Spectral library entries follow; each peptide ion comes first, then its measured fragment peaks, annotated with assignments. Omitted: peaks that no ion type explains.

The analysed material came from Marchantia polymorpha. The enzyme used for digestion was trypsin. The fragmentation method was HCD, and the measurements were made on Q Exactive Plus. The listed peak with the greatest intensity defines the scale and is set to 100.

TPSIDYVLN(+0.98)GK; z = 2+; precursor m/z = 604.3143
129.102 91 y1-H2O
130.086 49 y1-NH3
136.076 69 Y immonium
147.113 75 y1
171.113 73 a2
173.128 55 internal-SI-CO
183.112 34 internal-SI-H2O
185.092 42 internal-PS
199.107 77 b2
201.123 38 internal-SI
204.134 100 y2
229.117 29 internal-ID
319.160 43 y3
432.246 48 y4
553.788 97 y10(2+)
694.376 37 y6
809.405 90 y7
922.495 45 y8
1009.514 98 y9
Assignment confidence: 99%

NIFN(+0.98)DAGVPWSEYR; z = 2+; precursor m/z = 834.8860
120.080 22 F immonium
136.075 11 Y immonium
175.118 7 y1
200.138 66 a2
228.133 36 b2
244.092 3 internal-DAG
338.181 7 y2
359.119 3 internal-N(+0.98)DAG
375.200 10 b3
378.128 12 internal-FN(+0.98)D
554.254 4 y4
577.259 6 a5
605.252 6 b5
721.317 8 y12(2+)
740.332 3 y5
820.366 4 y6-NH3
832.384 4 b8
837.384 100 y6
936.451 5 y7
993.473 20 y8
1064.509 23 y9
1179.537 10 y10
1294.562 35 y11
1441.630 35 y12
Assignment confidence: 99%

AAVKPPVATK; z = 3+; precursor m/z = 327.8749
115.087 29 a2
129.102 100 y1-H2O
130.086 10 y1-NH3
143.081 18 b2
143.117 12 internal-AV-CO
147.113 17 y1
171.113 6 internal-AV
197.129 8 internal-PV
228.170 7 internal-VK
248.161 8 y2
282.678 8 b6(2+)
294.180 3 internal-PPV
306.689 13 y6(2+)
319.197 10 y3
365.216 4 internal-PPVA
370.736 7 y7(2+)
418.263 3 y4
455.788 4 y9(2+)
467.300 7 b5
515.316 9 y5
594.360 6 y6-H2O
612.371 58 y6
740.467 5 y7
Assignment confidence: 99%

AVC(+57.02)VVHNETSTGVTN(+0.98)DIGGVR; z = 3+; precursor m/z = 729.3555
133.043 10 C(cam) immonium
143.118 29 a2
171.112 15 b2
175.119 8 y1
258.145 5 internal-TGV
331.143 11 b3
332.110 7 internal-TN(+0.98)D
388.229 17 y4
416.710 15 y8(2+)
430.211 5 b4
501.313 36 y5
505.736 7 b9(2+)
540.250 6 b10-H2O(2+)
616.340 30 y6
619.280 5 b12-H2O(2+)
666.336 5 b6
731.366 51 y7
832.414 100 y8
891.406 7 b8-H2O
909.420 10 b8
931.481 9 y9
988.503 21 y10
1010.469 13 b9
1079.494 6 b10-H2O
1089.547 6 y11
1237.557 8 b12-H2O
1255.569 15 b12
1354.633 5 b13
Assignment confidence: 99%